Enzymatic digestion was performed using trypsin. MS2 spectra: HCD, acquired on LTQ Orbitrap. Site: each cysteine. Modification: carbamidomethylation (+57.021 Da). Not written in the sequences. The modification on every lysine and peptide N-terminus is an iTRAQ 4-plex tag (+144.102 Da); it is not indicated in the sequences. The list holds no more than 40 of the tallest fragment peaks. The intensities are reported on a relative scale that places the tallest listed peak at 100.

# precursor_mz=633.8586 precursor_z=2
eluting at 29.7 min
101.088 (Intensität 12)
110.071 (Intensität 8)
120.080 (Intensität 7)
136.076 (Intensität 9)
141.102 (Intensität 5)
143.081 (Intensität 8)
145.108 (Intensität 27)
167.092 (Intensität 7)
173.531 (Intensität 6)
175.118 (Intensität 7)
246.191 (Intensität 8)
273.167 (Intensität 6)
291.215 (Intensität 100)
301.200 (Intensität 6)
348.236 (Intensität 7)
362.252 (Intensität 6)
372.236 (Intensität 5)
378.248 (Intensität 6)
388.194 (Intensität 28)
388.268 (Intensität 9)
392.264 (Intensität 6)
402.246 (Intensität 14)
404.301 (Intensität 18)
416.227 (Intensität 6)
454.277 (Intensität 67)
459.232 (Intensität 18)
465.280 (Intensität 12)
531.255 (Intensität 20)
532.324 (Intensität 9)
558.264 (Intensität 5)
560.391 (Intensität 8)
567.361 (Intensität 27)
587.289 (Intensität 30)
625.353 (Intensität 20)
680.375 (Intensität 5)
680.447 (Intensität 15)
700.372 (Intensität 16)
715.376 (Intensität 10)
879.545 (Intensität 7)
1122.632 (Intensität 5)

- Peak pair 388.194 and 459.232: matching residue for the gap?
  Subtraction gives 71.038, which matches the residue mass of alanine (A) (71.037).

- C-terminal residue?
  Lysine, symbol K.

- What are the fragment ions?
  291.215 is y1 | 454.277 is y2 | 567.361 is y3 | 680.447 is y4 | 879.545 is y6 | 273.167 is b1 | 388.194 is b2 | 459.232 is b3 | 587.289 is b4 | 700.372 is b5 | 625.353 is p-NH3²⁺ | 136.076 is immonium Y | 145.108 is whole tag

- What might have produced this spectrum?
  QDAQILYK
How sure: 0.90

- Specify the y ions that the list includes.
  y1, y2, y3, y4 and y6.

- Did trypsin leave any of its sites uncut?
  No, none.

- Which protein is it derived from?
  Annexin A3 (ANXA3, P12429), residues 177 to 184.

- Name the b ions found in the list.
  b1, b2, b3, b4 and b5.